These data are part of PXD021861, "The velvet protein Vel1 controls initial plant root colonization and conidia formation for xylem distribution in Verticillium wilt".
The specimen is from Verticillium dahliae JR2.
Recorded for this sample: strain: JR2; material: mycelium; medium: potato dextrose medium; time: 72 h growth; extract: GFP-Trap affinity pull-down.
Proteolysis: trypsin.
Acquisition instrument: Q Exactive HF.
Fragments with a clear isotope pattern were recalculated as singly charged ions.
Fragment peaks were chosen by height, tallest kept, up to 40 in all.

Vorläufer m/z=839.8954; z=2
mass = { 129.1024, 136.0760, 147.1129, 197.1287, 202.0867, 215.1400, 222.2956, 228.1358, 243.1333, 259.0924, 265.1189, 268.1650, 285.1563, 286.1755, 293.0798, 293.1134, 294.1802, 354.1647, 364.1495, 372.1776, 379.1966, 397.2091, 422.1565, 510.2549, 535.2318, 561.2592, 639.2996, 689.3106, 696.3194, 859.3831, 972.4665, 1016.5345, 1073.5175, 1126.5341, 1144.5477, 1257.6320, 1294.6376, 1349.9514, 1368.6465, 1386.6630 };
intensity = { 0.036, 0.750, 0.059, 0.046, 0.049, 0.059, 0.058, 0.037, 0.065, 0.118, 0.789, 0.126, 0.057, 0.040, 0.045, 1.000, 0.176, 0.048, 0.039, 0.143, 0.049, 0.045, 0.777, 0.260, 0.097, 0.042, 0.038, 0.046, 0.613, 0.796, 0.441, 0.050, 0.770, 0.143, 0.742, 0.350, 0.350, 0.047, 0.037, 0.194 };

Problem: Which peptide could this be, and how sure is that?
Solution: YEELATLYGESEFK
Confidence: secure

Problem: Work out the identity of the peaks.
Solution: 129.1024 y1-H2O, 136.0760 immonium Y, 147.1129 y1, 197.1287 internal TL-H2O, 215.1400 internal TL, 243.1333 internal EL, 259.0924 internal EE, 265.1189 a2, 268.1650 internal LAT-H2O, 286.1755 internal LAT, 293.1134 b2, 294.1802 y2, 354.1647 internal EEL-H2O, 364.1495 internal SEF, 372.1776 internal EEL, 422.1565 b3, 510.2549 y4, 535.2318 b4, 639.2996 y5, 689.3106 b6-H2O, 696.3194 y6, 859.3831 y7, 972.4665 y8, 1073.5175 y9, 1126.5341 y10-H2O, 1144.5477 y10, 1257.6320 y11, 1368.6465 y12-H2O, 1386.6630 y12

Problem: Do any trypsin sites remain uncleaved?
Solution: No.

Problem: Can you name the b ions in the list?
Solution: b2, b3 and b4.